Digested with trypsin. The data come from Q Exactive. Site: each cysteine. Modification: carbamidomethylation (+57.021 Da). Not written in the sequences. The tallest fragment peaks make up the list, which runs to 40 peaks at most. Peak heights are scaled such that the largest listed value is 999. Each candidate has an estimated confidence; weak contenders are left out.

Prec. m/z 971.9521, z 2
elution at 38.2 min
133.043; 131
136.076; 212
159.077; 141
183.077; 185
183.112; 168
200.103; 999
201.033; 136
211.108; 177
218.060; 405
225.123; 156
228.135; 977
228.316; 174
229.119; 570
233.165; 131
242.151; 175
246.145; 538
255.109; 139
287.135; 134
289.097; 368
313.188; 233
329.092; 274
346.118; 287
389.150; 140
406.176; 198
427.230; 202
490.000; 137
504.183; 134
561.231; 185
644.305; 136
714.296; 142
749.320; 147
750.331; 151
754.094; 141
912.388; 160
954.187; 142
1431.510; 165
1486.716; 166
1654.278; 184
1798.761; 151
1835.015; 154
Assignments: y2 246.145 | y3 406.176 | y7 749.320 | y8 912.388 | b2 200.103 | b3 313.188 | b4 427.230 | y2-H2O 228.135 | y2-NH3 229.119 | y3-NH3 389.150 | b2-NH3 183.077 | b6-NH3 644.305 | int(GTQ) 287.135 | int(QGC) 346.118 | Imm-C(cam) 133.043 | Imm-Y 136.076
Ranked matches:
- AQLNSFLQEYGTQGCQV | 90%
Modified residues: only the fixed ones
Theoretical neutral mass: 1941.8891 Da
Mass error: +0.3 ppm
Share of listed intensity explained: 55%
Bond coverage: 7 of 16
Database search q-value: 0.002
Residues whose order the peaks leave open: A1-Q2, S5-E9, G11-G14, Q16-V17